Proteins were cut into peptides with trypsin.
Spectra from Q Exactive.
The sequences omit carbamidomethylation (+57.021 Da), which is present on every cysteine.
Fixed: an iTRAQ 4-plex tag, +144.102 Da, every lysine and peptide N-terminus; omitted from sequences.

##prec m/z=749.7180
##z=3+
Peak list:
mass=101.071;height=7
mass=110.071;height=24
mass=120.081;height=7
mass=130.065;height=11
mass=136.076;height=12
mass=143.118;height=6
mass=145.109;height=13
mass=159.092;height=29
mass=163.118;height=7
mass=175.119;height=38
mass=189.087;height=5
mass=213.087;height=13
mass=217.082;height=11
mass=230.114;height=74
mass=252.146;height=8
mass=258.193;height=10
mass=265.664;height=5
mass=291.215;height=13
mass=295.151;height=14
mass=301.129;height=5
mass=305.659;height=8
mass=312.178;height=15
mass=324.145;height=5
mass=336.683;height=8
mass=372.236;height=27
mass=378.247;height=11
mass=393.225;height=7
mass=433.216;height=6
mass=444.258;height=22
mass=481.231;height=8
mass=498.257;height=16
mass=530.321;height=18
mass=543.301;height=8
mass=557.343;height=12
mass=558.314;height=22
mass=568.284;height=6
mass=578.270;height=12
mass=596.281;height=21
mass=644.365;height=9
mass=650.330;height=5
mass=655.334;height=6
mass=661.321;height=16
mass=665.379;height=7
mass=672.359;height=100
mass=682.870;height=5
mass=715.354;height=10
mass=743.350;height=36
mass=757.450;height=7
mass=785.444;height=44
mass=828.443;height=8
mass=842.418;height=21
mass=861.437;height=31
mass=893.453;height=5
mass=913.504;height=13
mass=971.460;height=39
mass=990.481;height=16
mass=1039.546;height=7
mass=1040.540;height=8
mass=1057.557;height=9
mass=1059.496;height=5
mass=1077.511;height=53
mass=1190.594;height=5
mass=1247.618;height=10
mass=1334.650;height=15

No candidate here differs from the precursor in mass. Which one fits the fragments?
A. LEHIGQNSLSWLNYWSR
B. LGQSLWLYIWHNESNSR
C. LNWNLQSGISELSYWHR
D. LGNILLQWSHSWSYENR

C, i.e. LNWNLQSGISELSYWHR. b and y ions that find a matching peak: 2 for A, 3 for B, 17 for C and 2 for D.

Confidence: almost certain
Labelled peaks:
672.359	b(4)
1077.511	y(8)
785.444	b(5)
175.119	y(1)
861.437	y(6)
159.092	imm W
372.236	b(2)
110.071	imm H
558.314	b(3)
530.321	a(3)
990.481	y(7)
498.257	y(3)
661.321	y(4)
312.178	y(2)
1334.650	y(11)
295.151	y(2)-NH3
145.109	cleaved tag
913.504	b(6)
136.076	imm Y
217.082	SE internal
258.193	b(1)
1247.618	y(10)
644.365	a(4)
1057.557	b(8)
481.231	y(3)-NH3
757.450	a(5)
1039.546	b(8)-H2O
101.071	imm Q
655.334	b(4)-NH3
1059.496	y(8)-H2O
324.145	WH internal
189.087	SE-CO internal
301.129	NW internal
1190.594	y(9)